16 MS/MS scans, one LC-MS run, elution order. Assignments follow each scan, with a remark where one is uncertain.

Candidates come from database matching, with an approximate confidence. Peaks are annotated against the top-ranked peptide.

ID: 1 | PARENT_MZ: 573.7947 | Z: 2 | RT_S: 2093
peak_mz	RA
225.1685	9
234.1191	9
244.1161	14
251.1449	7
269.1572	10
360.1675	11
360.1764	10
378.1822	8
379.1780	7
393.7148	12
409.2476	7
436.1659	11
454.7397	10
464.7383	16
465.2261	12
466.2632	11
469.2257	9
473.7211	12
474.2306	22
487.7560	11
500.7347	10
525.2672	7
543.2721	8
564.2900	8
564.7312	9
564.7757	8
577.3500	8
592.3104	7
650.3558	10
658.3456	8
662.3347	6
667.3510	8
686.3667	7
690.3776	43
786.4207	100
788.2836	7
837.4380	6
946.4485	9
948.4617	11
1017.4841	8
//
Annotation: 360.1675 [b3] | 378.1822 [y3] | 393.7148 [y7²⁺] | 473.7211 [y8²⁺] | 500.7347 [y9-NH3²⁺] | 564.2900 [precursor-H2O²⁺] | 564.7757 [precursor-NH3²⁺] | 592.3104 [y5] | 667.3510 [b6] | 786.4207 [y7] | 946.4485 [y8] | 1017.4841 [y9]
Candidate sequences:
- KAC(cam)PPLTC(cam)AK selected as M+1 (confidence 0.99)
Cleavages seen: 6 of 9; Protein's organism: Sus scrofa

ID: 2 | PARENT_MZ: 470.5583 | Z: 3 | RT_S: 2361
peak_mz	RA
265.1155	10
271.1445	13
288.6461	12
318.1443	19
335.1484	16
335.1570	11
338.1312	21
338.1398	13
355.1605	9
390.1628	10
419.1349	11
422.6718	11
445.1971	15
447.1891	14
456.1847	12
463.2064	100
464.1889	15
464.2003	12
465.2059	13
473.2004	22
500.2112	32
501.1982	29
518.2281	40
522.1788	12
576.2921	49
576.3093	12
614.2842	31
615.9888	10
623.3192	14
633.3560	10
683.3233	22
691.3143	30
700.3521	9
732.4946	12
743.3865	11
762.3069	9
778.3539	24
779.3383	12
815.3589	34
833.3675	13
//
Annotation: 288.6461 [y4²⁺] | 335.1484 [y2] | 338.1312 [b3-NH3] | 355.1605 [b3] | 390.1628 [PEY internal] | 445.1971 [y3-H2O] | 463.2064 [y3] | 500.2112 [b4-H2O] | 501.1982 [b4-NH3] | 518.2281 [b4] | 576.2921 [y4] | 614.2842 [b5-NH3] | 691.3143 [y5] | 778.3539 [y6] | 815.3589 [b7-H2O] | 833.3675 [b7]
Candidate sequences:
- QPEYISDLQC(cam)R selected as M+1 (confidence 0.99)
Cleavages seen: 7 of 10

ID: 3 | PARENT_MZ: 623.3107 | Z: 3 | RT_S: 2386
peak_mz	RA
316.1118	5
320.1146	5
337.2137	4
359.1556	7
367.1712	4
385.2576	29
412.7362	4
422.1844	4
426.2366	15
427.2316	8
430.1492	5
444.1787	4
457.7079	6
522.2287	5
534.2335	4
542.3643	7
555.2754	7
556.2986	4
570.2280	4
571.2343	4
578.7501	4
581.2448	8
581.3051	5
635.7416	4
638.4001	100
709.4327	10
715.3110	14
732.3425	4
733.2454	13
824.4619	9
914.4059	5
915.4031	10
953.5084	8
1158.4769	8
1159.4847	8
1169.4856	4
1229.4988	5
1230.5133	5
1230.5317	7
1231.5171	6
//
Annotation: 385.2576 [y3] | 412.7362 [y8²⁺] | 426.2366 [b5] | 555.2754 [b6] | 638.4001 [y6] | 709.4327 [y7] | 715.3110 [b7] | 824.4619 [y8] | 914.4059 [b9] | 915.4031 [b9+i] | 953.5084 [y9] | 1158.4769 [b11] | 1159.4847 [b11+i]
Candidate sequences:
- APSAVEC(cam)QAEDAPGVPLR selected as M+1 (confidence 0.90)
Cleavages seen: 8 of 17

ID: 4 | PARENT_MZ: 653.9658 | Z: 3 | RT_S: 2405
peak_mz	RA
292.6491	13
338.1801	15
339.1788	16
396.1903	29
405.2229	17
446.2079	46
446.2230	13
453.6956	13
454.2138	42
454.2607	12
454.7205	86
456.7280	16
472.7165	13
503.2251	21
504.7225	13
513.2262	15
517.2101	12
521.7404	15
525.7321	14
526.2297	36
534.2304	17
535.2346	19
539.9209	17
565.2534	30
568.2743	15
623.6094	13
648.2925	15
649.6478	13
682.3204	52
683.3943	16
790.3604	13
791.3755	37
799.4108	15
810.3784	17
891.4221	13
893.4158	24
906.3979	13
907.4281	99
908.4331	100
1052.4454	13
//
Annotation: 338.1801 [y2] | 405.2229 [b4] | 446.2079 [b8²⁺] | 454.2138 [y7²⁺] | 526.2297 [b9²⁺] | 534.2304 [y8²⁺] | 565.2534 [b5] | 568.2743 [y4] | 682.3204 [y5] | 790.3604 [b7] | 810.3784 [y6] | 891.4221 [b8] | 907.4281 [y7] | 908.4331 [y7+i]
Candidate sequences:
- GPHLC(cam)PQTC(cam)PQNTEYR selected as M+2 (confidence 0.99)
Cleavages seen: 9 of 15

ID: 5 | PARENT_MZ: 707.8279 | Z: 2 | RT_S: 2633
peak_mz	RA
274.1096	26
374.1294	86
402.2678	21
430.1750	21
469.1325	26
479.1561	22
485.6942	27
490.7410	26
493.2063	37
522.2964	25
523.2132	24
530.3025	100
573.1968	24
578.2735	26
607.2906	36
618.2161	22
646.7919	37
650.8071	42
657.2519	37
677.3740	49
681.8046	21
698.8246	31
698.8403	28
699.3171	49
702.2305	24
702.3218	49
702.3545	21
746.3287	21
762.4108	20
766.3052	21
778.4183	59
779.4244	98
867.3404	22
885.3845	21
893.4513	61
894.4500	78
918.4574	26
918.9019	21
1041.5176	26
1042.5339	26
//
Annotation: 374.1294 [b4] | 530.3025 [y4] | 578.2735 [y9²⁺] | 618.2161 [b6-H2O] | 677.3740 [y5] | 778.4183 [y6] | 779.4244 [y6+i] | 893.4513 [y7] | 894.4500 [y7+i]
Candidate sequences:
- NSGDFDTFQNLR selected as M+1 (confidence 0.99)
Cleavages seen: 6 of 11

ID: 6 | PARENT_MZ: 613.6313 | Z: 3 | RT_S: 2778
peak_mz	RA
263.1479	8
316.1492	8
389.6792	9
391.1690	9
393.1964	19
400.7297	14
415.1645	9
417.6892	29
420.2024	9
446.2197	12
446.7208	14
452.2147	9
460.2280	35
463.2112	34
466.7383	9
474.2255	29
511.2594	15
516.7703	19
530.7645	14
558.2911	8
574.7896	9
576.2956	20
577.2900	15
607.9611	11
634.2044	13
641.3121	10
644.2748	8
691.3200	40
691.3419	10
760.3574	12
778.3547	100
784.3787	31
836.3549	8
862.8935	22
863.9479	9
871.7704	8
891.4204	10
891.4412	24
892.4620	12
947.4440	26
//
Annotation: 316.1492 [ISD internal] | 389.6792 [y6²⁺] | 446.2197 [y7²⁺] | 446.7208 [y7²⁺+i] | 463.2112 [y3] | 474.2255 [b7²⁺] | 530.7645 [b8²⁺] | 558.2911 [b4] | 576.2956 [y4] | 691.3200 [y5] | 778.3547 [y6] | 784.3787 [b6] | 862.8935 [y13²⁺] | 891.4412 [y7] | 947.4440 [b7]
Candidate sequences:
- IC(cam)RQPEYISDLQC(cam)R selected as M+1 (confidence 0.99)
Cleavages seen: 8 of 13

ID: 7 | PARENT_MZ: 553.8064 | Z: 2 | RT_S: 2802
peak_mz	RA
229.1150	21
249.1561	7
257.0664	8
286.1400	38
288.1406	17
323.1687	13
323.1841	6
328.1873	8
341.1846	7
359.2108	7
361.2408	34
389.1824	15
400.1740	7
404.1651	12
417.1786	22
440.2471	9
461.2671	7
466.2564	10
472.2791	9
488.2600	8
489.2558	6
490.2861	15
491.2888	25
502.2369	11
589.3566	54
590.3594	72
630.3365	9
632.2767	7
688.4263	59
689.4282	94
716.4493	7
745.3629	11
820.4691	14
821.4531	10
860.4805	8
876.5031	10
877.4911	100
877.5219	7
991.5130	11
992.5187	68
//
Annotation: 229.1150 [b2] | 286.1400 [b3] | 328.1873 [VVE internal] | 361.2408 [y3] | 389.1824 [a4] | 417.1786 [b4] | 472.2791 [y4-H2O] | 490.2861 [y4] | 589.3566 [y5] | 590.3594 [y5+i] | 688.4263 [y6] | 689.4282 [y6+i] | 876.5031 [y8] | 991.5130 [y9] | 992.5187 [y9+i]
Candidate sequences:
- LDGMVVELTK selected as M+2 (confidence 0.99)
Cleavages seen: 7 of 9

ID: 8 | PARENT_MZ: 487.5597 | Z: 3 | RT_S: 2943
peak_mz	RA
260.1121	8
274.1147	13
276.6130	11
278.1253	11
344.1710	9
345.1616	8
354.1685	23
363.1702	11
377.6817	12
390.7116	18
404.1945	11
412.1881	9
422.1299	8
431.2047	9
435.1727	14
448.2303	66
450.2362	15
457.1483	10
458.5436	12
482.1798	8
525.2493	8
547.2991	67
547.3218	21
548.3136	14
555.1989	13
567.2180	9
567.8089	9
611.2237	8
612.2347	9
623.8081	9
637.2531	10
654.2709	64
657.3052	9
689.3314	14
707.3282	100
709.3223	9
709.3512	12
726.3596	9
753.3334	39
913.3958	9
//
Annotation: 344.1710 [y2-NH3] | 345.1616 [y5-H2O²⁺] | 354.1685 [y5²⁺] | 431.2047 [y3-NH3] | 448.2303 [y3] | 547.2991 [y4] | 654.2709 [b6] | 707.3282 [y5] | 753.3334 [b7]
Candidate sequences:
- AC(cam)HEVGVC(cam)VSWR selected as M+1 (confidence 0.90)
Cleavages seen: 4 of 11

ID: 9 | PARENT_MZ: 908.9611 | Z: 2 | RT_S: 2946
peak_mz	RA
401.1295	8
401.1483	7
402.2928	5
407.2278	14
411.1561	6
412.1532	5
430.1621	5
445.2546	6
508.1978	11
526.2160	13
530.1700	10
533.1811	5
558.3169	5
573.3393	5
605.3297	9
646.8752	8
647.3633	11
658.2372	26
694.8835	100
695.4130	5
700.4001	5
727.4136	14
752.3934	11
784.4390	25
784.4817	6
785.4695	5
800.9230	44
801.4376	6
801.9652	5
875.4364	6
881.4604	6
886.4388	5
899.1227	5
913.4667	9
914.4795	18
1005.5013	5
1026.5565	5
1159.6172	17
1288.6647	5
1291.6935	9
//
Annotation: 411.1561 [b4-H2O] | 508.1978 [b5-H2O] | 526.2160 [b5] | 573.3393 [y5] | 605.3297 [PPPALQ(deam) internal] | 694.8835 [y14²⁺] | 727.4136 [y7] | 752.3934 [y15²⁺] | 784.4390 [y8] | 800.9230 [y16²⁺] | 886.4388 [b9-H2O] | 913.4667 [y9] | 1026.5565 [y10] | 1291.6935 [y13]
Candidate sequences:
- ESPDPPPALQ(deam)GPGGDLLR (confidence 0.75)

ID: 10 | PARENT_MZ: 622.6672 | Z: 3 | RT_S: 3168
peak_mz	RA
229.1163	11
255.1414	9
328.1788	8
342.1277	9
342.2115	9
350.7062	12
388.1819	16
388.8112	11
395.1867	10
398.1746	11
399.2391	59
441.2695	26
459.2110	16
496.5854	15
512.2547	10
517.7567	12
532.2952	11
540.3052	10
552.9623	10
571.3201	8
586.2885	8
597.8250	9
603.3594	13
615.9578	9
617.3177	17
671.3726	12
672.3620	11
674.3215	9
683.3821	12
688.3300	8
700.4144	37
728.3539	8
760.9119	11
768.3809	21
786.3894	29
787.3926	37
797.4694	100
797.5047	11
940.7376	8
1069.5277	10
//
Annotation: 229.1163 [b2] | 342.2115 [y3-NH3] | 350.7062 [y6²⁺] | 399.2391 [y7²⁺] | 441.2695 [b4] | 459.2110 [IETD internal] | 540.3052 [y10²⁺] | 597.8250 [y11²⁺] | 603.3594 [y5] | 671.3726 [b6] | 683.3821 [y6-NH3] | 700.4144 [y6] | 768.3809 [b7-H2O] | 786.3894 [b7] | 787.3926 [b7+i] | 797.4694 [y7]
Candidate sequences:
- VEVIETDPGQPPPFAIR selected as M+1 (confidence 0.90)
Cleavages seen: 7 of 16

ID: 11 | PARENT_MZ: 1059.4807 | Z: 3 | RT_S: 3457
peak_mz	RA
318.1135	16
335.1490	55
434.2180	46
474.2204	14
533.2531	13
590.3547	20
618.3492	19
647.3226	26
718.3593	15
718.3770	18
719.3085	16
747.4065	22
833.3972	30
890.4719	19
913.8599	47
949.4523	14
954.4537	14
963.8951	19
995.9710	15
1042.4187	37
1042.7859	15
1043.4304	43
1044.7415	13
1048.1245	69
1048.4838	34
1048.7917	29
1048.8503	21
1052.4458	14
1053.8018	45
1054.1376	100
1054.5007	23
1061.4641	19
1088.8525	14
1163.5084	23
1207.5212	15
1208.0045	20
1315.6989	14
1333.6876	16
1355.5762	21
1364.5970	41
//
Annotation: 335.1490 [y2] | 434.2180 [y3] | 474.2204 [y8²⁺] | 647.3226 [y5] | 718.3593 [y6] | 833.3972 [y7] | 913.8599 [y15²⁺] | 1042.4187 [y18²⁺] | 1048.4838 [y9] | 1163.5084 [y10]
Candidate sequences:
- VEVLYRGSWGTVC(cam)DDSWDTNDANVVC(cam)R selected as M+3 (confidence 0.90)
Cleavages seen: 10 of 26; Protein's organism: Homo sapiens

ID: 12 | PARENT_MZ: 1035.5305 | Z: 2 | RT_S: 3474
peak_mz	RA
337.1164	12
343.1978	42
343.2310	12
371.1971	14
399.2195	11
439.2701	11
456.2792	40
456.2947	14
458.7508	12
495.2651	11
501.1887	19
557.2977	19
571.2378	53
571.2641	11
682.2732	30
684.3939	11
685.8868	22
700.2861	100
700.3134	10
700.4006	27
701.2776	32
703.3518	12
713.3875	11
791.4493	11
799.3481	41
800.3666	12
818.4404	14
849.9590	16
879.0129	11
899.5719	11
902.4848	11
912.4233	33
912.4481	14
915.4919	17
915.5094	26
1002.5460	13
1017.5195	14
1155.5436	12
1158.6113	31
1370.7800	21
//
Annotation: 343.1978 [b3] | 456.2792 [b4] | 571.2378 [y5] | 682.2732 [y6-H2O] | 700.2861 [y6] | 700.4006 [b6] | 799.3481 [y7] | 912.4233 [y8] | 915.4919 [b8] | 1155.5436 [y11] | 1158.6113 [b11] | 1370.7800 [b13]
Candidate sequences:
- TIQLPFSQSGVLVEQSSSY (confidence 0.90)
Cleavages seen: 8 of 18; Termini: one end was not made by the enzyme

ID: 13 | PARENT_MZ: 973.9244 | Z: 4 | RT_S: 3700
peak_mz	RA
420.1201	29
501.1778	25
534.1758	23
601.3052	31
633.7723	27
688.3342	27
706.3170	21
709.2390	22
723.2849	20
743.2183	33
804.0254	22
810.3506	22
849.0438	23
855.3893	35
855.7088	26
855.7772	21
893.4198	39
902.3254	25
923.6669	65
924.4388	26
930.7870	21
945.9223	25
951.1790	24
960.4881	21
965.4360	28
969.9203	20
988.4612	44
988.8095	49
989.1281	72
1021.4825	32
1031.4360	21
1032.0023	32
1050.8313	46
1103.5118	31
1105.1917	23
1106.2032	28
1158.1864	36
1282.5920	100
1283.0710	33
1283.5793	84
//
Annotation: 420.1201 [b4] | 688.3342 [y18³⁺] | 743.2183 [b6] | 988.4612 [y27³⁺] | 1021.4825 [y28³⁺] | 1032.0023 [y18²⁺] | 1103.5118 [y10] | 1158.1864 [y31³⁺]
Candidate sequences:
- DSC(cam)GC(cam)YSVSSILPGC(cam)ADPWNKGETFSC(cam)TAAHSELK selected as M+1 (confidence 0.20)
- DSC(cam)GC(cam)YSVSSILPGC(cam)ADPWN(deam)KGETFSC(cam)TAAHSELK (confidence 0.15)

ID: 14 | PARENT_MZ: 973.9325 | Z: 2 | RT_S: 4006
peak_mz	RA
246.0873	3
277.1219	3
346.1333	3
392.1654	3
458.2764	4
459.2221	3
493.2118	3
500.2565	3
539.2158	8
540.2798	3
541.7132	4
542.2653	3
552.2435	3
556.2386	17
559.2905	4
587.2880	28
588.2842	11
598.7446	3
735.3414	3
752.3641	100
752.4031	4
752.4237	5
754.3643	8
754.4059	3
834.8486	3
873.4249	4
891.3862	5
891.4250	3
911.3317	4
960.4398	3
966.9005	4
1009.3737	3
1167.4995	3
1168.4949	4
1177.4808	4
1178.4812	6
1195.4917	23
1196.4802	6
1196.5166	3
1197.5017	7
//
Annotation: 277.1219 [y2-H2O] | 539.2158 [y4-NH3] | 556.2386 [y4] | 735.3414 [y6-NH3] | 752.3641 [y6] | 911.3317 [b8] | 1167.4995 [a11] | 1177.4808 [b11-H2O] | 1178.4812 [b11-NH3] | 1195.4917 [b11]
Candidate sequences:
- TC(cam)GLC(cam)GDFNGIPVFNEF (confidence 0.60)

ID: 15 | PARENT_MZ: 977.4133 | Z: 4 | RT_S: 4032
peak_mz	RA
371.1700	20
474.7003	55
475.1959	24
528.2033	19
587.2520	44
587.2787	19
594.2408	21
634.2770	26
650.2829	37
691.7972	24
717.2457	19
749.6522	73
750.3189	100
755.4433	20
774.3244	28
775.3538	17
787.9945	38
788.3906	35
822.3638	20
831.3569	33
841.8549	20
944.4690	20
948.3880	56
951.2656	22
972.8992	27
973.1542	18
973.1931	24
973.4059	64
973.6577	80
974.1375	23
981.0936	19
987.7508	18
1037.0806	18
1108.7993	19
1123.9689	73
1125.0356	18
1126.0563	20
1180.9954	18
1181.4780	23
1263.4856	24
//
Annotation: 474.7003 [y8²⁺] | 587.2520 [b5] | 634.2770 [y5] | 749.6522 [y18³⁺] | 774.3244 [y12²⁺] | 944.4690 [b8] | 948.3880 [y8] | 972.8992 [precursor-NH3⁴⁺] | 973.1542 [precursor-NH3⁴⁺+i] | 973.4059 [precursor-NH3⁴⁺+2i] | 973.6577 [precursor-NH3⁴⁺+3i] | 1037.0806 [y24³⁺] | 1123.9689 [y18²⁺] | 1180.9954 [y19²⁺]
Candidate sequences:
- TPDIC(cam)PLFC(cam)DYYNPQGQC(cam)EWHYLPC(cam)GAPC(cam)MR selected as M+1 (confidence 0.85)
Cleavages seen: 8 of 30

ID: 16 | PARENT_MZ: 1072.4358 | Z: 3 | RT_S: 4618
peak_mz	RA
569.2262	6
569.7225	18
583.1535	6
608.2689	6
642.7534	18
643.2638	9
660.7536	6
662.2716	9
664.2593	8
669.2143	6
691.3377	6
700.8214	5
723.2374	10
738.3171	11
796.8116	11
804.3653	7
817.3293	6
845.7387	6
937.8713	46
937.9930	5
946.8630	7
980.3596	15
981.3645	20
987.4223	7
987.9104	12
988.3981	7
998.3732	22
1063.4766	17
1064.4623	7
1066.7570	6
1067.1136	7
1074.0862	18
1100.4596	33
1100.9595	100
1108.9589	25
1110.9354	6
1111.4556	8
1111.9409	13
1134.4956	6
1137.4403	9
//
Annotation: 569.2262 [y9²⁺] | 569.7225 [y9²⁺+i] | 642.7534 [y10²⁺] | 669.2143 [b5] | 723.2374 [y5] | 937.8713 [y14²⁺] | 980.3596 [b8-H2O] | 981.3645 [b8-H2O+i] | 987.4223 [y15²⁺] | 998.3732 [b8] | 1137.4403 [y9]
Candidate sequences:
- NC(cam)C(cam)FSDTIP(ox)EVPWC(cam)FFPMSVEDC(cam)HY selected as M+2 (confidence 0.60)

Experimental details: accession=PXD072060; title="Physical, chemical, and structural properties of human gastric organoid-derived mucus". Organisms in this study: Homo sapiens and Sus scrofa domesticus. Mucus proteins digested with S-Trap; nanoLC on a μPAC column (water/80% acetonitrile, 0.1% formic acid, 95 min gradient) with a Vanquish Neo coupled to a timsTOF Pro in PASEF mode. The digestion used trypsin. Instrument | Bruker Daltonics timsTOF series.